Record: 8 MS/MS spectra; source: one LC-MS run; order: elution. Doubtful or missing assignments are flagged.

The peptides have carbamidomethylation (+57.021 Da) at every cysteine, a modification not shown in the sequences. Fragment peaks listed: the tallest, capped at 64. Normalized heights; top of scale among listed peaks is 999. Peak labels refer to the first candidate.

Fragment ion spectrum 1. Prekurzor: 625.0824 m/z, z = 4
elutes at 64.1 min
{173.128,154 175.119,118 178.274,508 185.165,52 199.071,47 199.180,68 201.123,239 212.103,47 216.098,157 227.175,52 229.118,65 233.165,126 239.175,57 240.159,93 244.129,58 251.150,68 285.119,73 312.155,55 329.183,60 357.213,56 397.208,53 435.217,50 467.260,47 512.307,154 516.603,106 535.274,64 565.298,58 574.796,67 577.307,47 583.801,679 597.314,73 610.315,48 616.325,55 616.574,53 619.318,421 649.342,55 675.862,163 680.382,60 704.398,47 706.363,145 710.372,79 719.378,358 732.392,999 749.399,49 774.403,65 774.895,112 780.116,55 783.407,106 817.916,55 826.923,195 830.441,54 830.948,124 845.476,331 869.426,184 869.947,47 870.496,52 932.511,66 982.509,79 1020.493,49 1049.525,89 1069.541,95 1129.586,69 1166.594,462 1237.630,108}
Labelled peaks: 649.342 is y5 | 706.363 is y6 | 869.426 is y7 | 435.217 is y7^2 | 982.509 is y8 | 1069.541 is y9 | 535.274 is y9^2 | 1166.594 is y10 | 583.801 is y10^2 | 1237.630 is y11 | 675.862 is y12^2 | 719.378 is y13^2 | 783.407 is y14^2 | 826.923 is y15^2 | 244.129 is b2 | 357.213 is b3 | 732.392 is b6 | 845.476 is b7 | 932.511 is b8 | 574.796 is y10-18^2 | 610.315 is y11-18^2 | 710.372 is y13-18^2 | 774.403 is y14-18^2 | 774.895 is y14-17^2 | 817.916 is y15-18^2 | 1129.586 is b10-18 | 565.298 is b10-18^2 | 749.399 is b14-18^2 | 704.398 is a6 | 173.128 is int LS-28 | 199.180 is int IL-28 | 201.123 is int LS | 216.098 is int SQ | 227.175 is int IL | 229.118 is int DI | 251.150 is int HI | 329.183 is int LSQ
Peptide candidates:
  KDIFDILSQSLAPSIYGHDHIK - confident, 99%
Formula: C114H177N29O34

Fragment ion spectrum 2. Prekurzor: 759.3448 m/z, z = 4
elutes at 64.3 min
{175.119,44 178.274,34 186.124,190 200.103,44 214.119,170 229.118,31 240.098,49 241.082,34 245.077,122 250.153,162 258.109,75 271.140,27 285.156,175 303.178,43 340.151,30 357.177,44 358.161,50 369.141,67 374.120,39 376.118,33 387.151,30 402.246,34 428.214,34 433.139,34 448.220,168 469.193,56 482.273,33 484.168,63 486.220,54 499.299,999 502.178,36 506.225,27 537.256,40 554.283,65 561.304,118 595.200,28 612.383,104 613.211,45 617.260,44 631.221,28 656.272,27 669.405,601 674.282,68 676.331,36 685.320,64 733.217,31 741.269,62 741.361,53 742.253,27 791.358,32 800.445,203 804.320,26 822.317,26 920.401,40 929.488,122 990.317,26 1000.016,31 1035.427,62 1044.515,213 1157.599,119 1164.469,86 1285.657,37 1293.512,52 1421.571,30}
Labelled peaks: 175.119 is y1 | 303.178 is y2 | 402.246 is y3 | 499.299 is y4 | 250.153 is y4^2 | 612.383 is y5 | 669.405 is y6 | 800.445 is y7 | 929.488 is y8 | 1044.515 is y9 | 1157.599 is y10 | 1285.657 is y11 | 214.119 is b2 | 285.156 is b3 | 448.220 is b4 | 561.304 is b5 | 676.331 is b6 | 791.358 is b7 | 920.401 is b8 | 1035.427 is b9 | 1164.469 is b10 | 1293.512 is b11 | 1421.571 is b12 | 482.273 is y4-17 | 186.124 is a2 | 200.103 is int AQ | 229.118 is int ID | 240.098 is int EQ-18 | 245.077 is int DE | 258.109 is int EQ | 271.140 is int AAQ | 340.151 is int LDE-18 | 357.177 is int QLD | 358.161 is int LDE | 369.141 is int EEQ-18 | 374.120 is int EDE | 376.118 is int DEM | 387.151 is int EEQ | 428.214 is int AQLD | 433.139 is int DEMG | 486.220 is int QLDE | 502.178 is int DEEQ
Peptide candidates:
  NVAYIDDEDEEQEGAAQLDEMGLPVQR - confident, 99%
Formula: C126H196N34O51S

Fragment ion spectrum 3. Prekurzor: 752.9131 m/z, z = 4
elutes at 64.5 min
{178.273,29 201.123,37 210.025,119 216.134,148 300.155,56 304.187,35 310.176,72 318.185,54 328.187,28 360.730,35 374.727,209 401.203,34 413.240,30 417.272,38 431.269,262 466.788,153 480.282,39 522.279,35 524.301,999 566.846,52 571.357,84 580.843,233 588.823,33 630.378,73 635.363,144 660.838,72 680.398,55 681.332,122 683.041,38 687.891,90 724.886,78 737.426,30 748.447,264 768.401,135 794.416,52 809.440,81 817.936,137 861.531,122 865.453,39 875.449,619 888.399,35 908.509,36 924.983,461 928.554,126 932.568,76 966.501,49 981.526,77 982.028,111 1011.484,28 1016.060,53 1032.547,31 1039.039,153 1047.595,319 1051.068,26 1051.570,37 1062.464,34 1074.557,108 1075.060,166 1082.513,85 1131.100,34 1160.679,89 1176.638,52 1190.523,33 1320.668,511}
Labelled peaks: 310.176 is y2 | 480.282 is y4 | 680.398 is y6 | 809.440 is y7 | 908.509 is y8 | 1320.668 is y12 | 660.838 is y12^2 | 724.886 is y13^2 | 768.401 is y14^2 | 817.936 is y15^2 | 875.449 is y16^2 | 924.983 is y17^2 | 981.526 is y18^2 | 1039.039 is y19^2 | 1074.557 is y20^2 | 1131.100 is y21^2 | 522.279 is b4 | 635.363 is b5 | 318.185 is b5^2 | 748.447 is b6 | 374.727 is b6^2 | 861.531 is b7 | 431.269 is b7^2 | 932.568 is b8 | 466.788 is b8^2 | 1047.595 is b9 | 524.301 is b9^2 | 1160.679 is b10 | 580.843 is b10^2 | 630.378 is b11^2 | 687.891 is b12^2 | 737.426 is b13^2 | 1051.068 is b19^2 | 201.123 is int VT | 216.134 is int SK | 300.155 is int LAD | 328.187 is int DLV | 401.203 is int VDVS | 413.240 is int LLAD | 982.028 is y18^2 13C | 1051.570 is b19^2 13C | 1075.060 is y20^2 13C
Peptide candidates:
  HREVILLADLVDVSKPGEEVEVTGIYK - confident, 99%
Formula: C135H222N34O43

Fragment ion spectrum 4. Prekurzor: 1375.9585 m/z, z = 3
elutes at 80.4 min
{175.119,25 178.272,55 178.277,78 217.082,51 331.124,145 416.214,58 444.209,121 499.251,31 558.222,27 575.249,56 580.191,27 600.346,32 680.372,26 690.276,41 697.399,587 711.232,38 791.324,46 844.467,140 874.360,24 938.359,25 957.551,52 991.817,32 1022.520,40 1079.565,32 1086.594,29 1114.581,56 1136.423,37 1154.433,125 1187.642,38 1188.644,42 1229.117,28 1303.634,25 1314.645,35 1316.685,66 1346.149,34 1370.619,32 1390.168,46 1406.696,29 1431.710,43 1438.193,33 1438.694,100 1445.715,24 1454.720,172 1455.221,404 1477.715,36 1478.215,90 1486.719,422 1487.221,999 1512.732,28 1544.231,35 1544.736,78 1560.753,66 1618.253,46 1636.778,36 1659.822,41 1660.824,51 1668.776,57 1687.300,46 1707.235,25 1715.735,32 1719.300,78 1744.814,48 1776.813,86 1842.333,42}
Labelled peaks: 175.119 is y1 | 600.346 is y5 | 697.399 is y6 | 844.467 is y7 | 957.551 is y8 | 1086.594 is y9 | 1187.642 is y10 | 1316.685 is y11 | 1431.710 is y12 | 1560.753 is y13 | 1659.822 is y14 | 1022.520 is y17^2 | 1114.581 is y19^2 | 1229.117 is y21^2 | 1346.149 is y23^2 | 1438.193 is y25^2 | 1486.719 is y26^2 | 1544.231 is y27^2 | 217.082 is b2 | 331.124 is b3 | 444.209 is b4 | 575.249 is b5 | 690.276 is b6 | 791.324 is b7 | 1154.433 is b10 | 680.372 is y6-17 | 1454.720 is y26-64^2 | 1477.715 is y26-18^2 | 1478.215 is y26-17^2 | 558.222 is b5-17 | 874.360 is b8-18 | 1136.423 is b10-18 | 416.214 is a4 | 1188.644 is y10 13C | 1438.694 is y25^2 13C | 1455.221 is y26-64^2 13C | 1487.221 is y26^2 13C | 1544.736 is y27^2 13C | 1660.824 is y14 13C
Peptide candidates:
  SENLMDTTM(+15.99)DPPSSM(+15.99)NDALREVVEDETELFPPNLTR - confident, 99%
Formula: C171H273N45O67S3

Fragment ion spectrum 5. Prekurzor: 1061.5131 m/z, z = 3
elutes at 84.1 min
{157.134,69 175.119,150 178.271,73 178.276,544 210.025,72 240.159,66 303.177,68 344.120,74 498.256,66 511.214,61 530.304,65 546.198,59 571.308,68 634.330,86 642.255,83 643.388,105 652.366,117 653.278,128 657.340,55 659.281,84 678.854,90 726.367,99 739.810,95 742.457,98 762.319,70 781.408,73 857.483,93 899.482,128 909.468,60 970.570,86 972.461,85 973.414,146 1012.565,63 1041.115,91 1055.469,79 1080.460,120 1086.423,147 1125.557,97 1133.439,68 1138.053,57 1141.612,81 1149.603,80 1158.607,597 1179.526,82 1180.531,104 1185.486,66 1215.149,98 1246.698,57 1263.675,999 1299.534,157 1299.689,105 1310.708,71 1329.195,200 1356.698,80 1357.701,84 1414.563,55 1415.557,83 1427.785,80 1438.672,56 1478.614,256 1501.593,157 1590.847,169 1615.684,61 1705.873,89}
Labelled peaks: 653.278 is y5 | 1086.423 is y8 | 1185.486 is y9 | 1299.534 is y11 | 1414.563 is y12 | 1501.593 is y13 | 899.482 is b8 | 1012.565 is b9 | 1141.612 is b10 | 571.308 is b10^2 | 1356.698 is b13 | 678.854 is b13^2 | 634.330 is b12-18^2 | 1357.701 is b13 13C | 1415.557 is y12 13C
Peptide candidates:
  DVDTKQLVLESGALVLSDGGVCCIDEFDK - fairly confident, 90%
Formula: C135H220N34O50S2

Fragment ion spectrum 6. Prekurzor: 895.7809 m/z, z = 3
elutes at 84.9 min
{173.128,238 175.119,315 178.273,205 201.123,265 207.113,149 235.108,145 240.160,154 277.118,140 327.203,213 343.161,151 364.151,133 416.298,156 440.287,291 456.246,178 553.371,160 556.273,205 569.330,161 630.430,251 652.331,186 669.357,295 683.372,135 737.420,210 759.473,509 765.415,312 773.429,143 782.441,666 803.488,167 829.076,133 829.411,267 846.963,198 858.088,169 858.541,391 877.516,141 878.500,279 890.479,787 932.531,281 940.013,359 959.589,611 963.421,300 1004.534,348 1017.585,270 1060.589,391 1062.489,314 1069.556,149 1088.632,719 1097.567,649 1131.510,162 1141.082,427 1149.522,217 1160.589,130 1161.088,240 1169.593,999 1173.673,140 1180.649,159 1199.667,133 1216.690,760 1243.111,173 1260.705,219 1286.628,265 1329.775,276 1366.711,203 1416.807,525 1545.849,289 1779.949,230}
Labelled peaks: no ion series assigned
Peptide candidates: none found

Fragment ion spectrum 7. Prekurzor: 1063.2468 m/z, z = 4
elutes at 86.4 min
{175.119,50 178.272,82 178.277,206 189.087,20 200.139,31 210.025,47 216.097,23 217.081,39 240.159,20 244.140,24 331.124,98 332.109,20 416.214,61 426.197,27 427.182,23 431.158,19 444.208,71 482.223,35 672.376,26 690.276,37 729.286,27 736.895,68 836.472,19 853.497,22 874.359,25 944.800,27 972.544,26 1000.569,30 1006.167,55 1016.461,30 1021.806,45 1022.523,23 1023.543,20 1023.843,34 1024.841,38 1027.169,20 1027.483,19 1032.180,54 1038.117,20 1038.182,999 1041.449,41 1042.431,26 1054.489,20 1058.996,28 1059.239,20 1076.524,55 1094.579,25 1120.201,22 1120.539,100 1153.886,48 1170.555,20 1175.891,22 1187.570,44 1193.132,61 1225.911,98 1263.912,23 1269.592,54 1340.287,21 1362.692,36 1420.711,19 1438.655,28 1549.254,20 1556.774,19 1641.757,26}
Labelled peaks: 175.119 is y1 | 853.497 is y7 | 1000.569 is y8 | 672.376 is y11^2 | 736.895 is y12^2 | 1022.523 is y17^2 | 1556.774 is y27^2 | 1038.182 is y27^3 | 1076.524 is y28^3 | 1120.201 is y29^3 | 1153.886 is y30^3 | 1187.570 is y31^3 | 1225.911 is y32^3 | 1269.592 is y33^3 | 217.081 is b2 | 331.124 is b3 | 444.208 is b4 | 690.276 is b6 | 836.472 is y7-17 | 426.197 is b4-18 | 427.182 is b4-17 | 874.359 is b8-18 | 189.087 is a2 | 416.214 is a4 | 1058.996 is precursor-17^4 | 1059.239 is precursor-17^4 13C
Peptide candidates:
  SENLMDTTMDPPSSMNDALREVVEDETELFPPNLTRR - fairly confident, 90%
Formula: C177H285N49O66S3

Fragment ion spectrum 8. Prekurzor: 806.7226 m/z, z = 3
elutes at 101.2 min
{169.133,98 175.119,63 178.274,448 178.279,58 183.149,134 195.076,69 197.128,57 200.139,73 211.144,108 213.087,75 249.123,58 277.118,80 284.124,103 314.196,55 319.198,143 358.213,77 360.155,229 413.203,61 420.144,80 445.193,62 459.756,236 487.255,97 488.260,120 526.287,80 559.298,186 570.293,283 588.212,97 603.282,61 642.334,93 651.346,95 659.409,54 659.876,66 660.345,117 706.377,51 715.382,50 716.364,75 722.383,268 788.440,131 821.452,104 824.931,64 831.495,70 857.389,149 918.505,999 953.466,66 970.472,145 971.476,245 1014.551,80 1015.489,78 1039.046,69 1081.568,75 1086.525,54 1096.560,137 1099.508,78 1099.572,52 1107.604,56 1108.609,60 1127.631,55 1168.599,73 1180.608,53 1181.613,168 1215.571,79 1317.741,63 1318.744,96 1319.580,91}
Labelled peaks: 175.119 is y1 | 651.346 is y5 | 722.383 is y6 | 821.452 is y7 | 918.505 is y8 | 459.756 is y8^2 | 1081.568 is y9 | 1168.599 is y10 | 603.282 is b5 | 716.364 is b6 | 1319.580 is b11-18
Peptide candidates:
  LMQTEIFEEESYPVASLFER - fairly confident, 90%
Formula: C109H164N24O36S

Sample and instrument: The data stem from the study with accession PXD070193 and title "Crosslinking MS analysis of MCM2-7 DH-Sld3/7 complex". Biological source: Saccharomyces cerevisiae. Sample conditions: run type: fraction series; material: purified MCM2-7 double hexamer-Sld3/Sld7 protein complex; treatment: BS3 crosslinking; dose: 5 mM BS3; extract: tryptic peptides, size exclusion enriched crosslinked peptides; fraction: SEC fraction 7. Cleaved with trypsin. The instrument in this experiment was Orbitrap Fusion Lumos.